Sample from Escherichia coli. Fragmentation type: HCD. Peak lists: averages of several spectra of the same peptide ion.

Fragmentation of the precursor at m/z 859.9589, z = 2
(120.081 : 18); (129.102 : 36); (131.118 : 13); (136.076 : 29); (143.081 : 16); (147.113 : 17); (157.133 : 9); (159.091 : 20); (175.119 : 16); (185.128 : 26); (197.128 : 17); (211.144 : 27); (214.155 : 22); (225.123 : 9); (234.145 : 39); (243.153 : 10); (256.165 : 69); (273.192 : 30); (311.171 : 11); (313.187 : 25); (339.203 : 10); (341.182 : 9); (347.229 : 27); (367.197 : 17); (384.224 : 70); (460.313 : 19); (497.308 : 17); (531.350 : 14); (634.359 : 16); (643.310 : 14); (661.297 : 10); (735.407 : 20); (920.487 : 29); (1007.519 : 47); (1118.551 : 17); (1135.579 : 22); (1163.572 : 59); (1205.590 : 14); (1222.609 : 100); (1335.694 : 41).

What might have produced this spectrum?
* AALQISQSGQTCALLSK 0.99

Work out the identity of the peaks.
ion	m/z
y1-H2O	129.102
b2	143.081
y1	147.113
int AL-CO	157.133
int AL	185.128
y2	234.145
b3	256.165
int ALQ	313.187
y3	347.229
b4-NH3	367.197
b4	384.224
y4	460.313
b5	497.308
y5	531.350
y6	634.359
y7	735.407
y9	920.487
y10	1007.519
y11-NH3	1118.551
y11	1135.579
y12-NH3	1205.590
y12	1222.609
y13	1335.694

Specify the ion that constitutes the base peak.
m/z: 1222.609 | Ion: y12 | Description: the last 12 residues (SQSGQTCALLSK), charge 1+

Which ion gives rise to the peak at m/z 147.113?
m/z 147.113 represents y1, namely the last residue (K), charge 1+.

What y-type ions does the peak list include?
y1, y2, y3, y4, y5, y6, y7, y9, y10, y11, y12 and y13.